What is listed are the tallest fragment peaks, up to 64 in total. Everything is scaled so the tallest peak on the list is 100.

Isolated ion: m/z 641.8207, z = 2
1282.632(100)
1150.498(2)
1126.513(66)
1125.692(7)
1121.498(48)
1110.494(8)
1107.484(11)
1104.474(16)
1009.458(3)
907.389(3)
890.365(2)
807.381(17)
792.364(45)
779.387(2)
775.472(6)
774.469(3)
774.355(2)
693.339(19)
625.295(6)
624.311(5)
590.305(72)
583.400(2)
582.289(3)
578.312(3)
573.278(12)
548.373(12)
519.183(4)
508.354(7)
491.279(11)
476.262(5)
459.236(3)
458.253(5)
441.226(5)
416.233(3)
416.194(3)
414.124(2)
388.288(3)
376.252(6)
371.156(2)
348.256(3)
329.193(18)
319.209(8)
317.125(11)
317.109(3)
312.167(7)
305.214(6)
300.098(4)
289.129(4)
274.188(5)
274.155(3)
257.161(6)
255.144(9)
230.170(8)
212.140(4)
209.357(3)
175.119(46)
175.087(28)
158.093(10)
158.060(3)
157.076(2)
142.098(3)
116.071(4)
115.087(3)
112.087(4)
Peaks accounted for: 175.119 is y(1) +R; 274.188 is y(2) +V; 476.262 is y(3) +W(+15.99); 590.305 is y(4) +N; 792.364 is y(6) +SD; 907.389 is y(7) +D; 376.252 is b(1) +(+304.21)-A; 491.279 is b(2) +D; 578.312 is b(3) +S; 693.339 is b(4) +D; 807.381 is b(5) +N; 1009.458 is b(6) +W(+15.99); 158.093 is y(1)-NH3; 257.161 is y(2)-NH3; 458.253 is y(3)-H2O; 459.236 is y(3)-NH3; 573.278 is y(4)-NH3; 774.355 is y(6)-H2O; 890.365 is y(7)-NH3; 348.256 is a(1); 779.387 is a(5); 1282.632 is precursor; 317.109 is internal SDN; 416.194 is internal NW(+15.99)V; 519.183 is internal SDNW(+15.99); 112.087 is immonium R-NH3; 305.214 is intact tag
Proposed peptide: (+304.21)-ADSDNW(+15.99)VR - good, 90%
PTMs: a TMTpro tag on the N-terminus and oxidation on W6 | Theoretical neutral mass: 1281.6274 Da | Intensity explained: 54% | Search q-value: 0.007 | Protein match: Titin (TTN, Q8WZ42) | Location: 20557-20564 | Observed mass: 1281.627 Da | Residues whose order the peaks leave open: none

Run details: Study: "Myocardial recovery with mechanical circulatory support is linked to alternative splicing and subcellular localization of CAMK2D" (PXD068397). Derived from Homo sapiens. Peptides were produced with trypsin as the protease. Spectra were acquired on Q Exactive HF-X. The software merged each recognised isotope cluster into one peak at charge 1.